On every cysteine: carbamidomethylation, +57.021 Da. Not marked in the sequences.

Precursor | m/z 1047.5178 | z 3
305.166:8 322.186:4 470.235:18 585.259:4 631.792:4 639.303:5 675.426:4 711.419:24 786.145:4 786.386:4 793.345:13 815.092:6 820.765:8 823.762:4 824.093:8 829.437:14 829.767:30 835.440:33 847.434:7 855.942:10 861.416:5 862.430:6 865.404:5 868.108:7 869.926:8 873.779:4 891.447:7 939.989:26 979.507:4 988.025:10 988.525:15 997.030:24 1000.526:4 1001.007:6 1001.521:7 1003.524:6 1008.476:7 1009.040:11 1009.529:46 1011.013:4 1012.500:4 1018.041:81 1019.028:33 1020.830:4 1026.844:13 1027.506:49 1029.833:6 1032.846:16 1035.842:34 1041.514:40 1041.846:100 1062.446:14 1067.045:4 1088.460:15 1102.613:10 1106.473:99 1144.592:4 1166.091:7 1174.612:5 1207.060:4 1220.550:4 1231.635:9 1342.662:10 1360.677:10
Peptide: SFGTEDRPTDRPAPPREEVYEYIIFR
Confidence: high, 90%
Chemical formula: C141H210N38O44; Monoisotopic mass: 3139.5363 Da; Intensity explained: 55%; Cleavages seen: 9 of 25; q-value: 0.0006
Annotation: 1041.846 is parent-NH3^3, 1106.473 is b10, 1018.041 is y16^2, 1009.529 is y16-NH3^2, 1041.514 is parent-H2O^3, 939.989 is y15^2, 711.419 is y5, 470.235 is int(DRPT), 1088.460 is b10-H2O, 793.345 is b7, 1009.040 is y16-H2O^2, 855.942 is y13^2, 1342.662 is y10-H2O, 1360.677 is y10, 1231.635 is y9, 847.434 is y13-NH3^2, 1166.091 is y19-NH3^2, 1003.524 is y7, 1174.612 is y19^2, 322.186 is y2, 1207.060 is b21-NH3^2, 631.792 is b11^2, 1067.045 is y17-NH3^2

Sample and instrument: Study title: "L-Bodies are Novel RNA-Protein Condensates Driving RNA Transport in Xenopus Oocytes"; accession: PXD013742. The sample was taken from Xenopus laevis. Recorded for this sample: material: oocyte lysate, cross-linked, size-exclusion void-volume fractions; time: stage II oocyte. Peptides were produced with trypsin as the protease. What were the spectra measured on? Q Exactive.